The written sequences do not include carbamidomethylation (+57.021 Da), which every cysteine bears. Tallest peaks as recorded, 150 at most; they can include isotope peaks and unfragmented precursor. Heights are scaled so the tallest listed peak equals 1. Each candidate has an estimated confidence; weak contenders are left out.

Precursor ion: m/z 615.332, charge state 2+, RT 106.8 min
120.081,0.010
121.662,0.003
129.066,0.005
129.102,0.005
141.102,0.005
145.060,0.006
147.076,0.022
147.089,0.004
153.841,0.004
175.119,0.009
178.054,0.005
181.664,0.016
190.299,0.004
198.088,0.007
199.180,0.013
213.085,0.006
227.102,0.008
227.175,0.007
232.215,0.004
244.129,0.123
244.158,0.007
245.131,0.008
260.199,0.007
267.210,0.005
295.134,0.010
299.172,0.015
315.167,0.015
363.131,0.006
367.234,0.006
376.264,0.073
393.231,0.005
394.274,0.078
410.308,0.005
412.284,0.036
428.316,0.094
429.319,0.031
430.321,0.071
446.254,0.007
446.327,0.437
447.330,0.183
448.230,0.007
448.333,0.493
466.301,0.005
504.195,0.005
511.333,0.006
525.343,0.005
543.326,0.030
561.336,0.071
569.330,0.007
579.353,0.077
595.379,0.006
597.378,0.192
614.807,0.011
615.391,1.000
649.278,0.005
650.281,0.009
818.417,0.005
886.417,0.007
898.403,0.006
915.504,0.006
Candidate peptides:
#1 LLGQLVGSM(ox)APQ | strong
Mods: oxidation on M9
Formula: C53H92N14O17S
Intensity explained: 7%
From protein: Alpha-keto-acid decarboxylase (kdc, P9WG37)
Position in protein: 549-560
Neutral mass: 1228.649 Da
Assignments: 147.076 (y_1) | 244.129 (y_2) | 315.167 (y_3) | 818.417 (y_8) | 227.175 (b_2) | 525.343 (b_5) | 915.504 (b_9) | 129.066 (y_1-H2O) | 227.102 (y_2-NH3) | 199.180 (a_2) | 245.131 (y_2 M+1)

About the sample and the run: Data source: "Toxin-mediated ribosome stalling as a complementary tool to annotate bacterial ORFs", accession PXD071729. Organism: Mycobacterium tuberculosis H37Rv. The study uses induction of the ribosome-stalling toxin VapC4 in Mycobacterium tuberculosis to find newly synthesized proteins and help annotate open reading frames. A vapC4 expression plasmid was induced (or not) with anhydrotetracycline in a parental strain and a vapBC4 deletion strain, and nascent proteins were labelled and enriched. The peptides come from proteins digested with trypsin. Tandem mass spectra were obtained on Orbitrap Eclipse.